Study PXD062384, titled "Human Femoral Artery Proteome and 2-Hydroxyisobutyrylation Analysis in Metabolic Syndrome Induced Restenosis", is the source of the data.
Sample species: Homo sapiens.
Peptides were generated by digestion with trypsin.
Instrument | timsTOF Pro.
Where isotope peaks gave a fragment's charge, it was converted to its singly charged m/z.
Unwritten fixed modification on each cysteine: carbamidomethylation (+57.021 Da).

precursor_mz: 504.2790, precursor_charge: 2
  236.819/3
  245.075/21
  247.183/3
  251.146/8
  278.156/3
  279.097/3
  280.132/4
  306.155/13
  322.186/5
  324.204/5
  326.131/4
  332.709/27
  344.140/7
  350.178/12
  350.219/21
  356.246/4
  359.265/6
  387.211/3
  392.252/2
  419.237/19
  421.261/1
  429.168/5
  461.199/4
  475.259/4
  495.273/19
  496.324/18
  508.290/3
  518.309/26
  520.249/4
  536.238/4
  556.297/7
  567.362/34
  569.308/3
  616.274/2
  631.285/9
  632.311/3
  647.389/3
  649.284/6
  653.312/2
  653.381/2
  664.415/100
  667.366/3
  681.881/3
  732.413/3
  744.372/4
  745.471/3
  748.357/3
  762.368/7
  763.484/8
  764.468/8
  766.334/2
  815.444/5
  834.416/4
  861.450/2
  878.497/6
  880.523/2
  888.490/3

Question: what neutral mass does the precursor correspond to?
First m/z − 1.00728, then × 2: 1006.543 Da.

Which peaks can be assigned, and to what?
359.27 is y3, 496.32 is y4, 567.36 is y5, 664.42 is y6, 332.71 is y6^2+, 763.48 is y7, 878.50 is y8, 245.08 is b2, 344.14 is b3, 649.28 is b6, 762.37 is b7, 861.45 is b8, 647.39 is y6-NH3, 326.13 is b3-H2O, 631.29 is b6-H2O, 744.37 is b7-H2O, 495.27 is parent-H2O^2+, 306.16 is int. PAH, 322.19 is int. AHL, 350.22 is int. HLV, 419.24 is int. PAHL, 518.31 is int. PAHLV

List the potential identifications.
EDVPAHLVK 99%

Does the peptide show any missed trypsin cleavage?
Zero missed sites.

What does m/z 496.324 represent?
Peak at m/z 496.324, assigned y4: the last 4 residues (HLVK), charge 1+.

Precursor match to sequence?
The theoretical value, m/z 504.2796, yields a relative error of -1.3 ppm.

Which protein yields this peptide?
Coiled-coil domain-containing protein 80 (CCDC80, Q76M96), residues 843 to 851.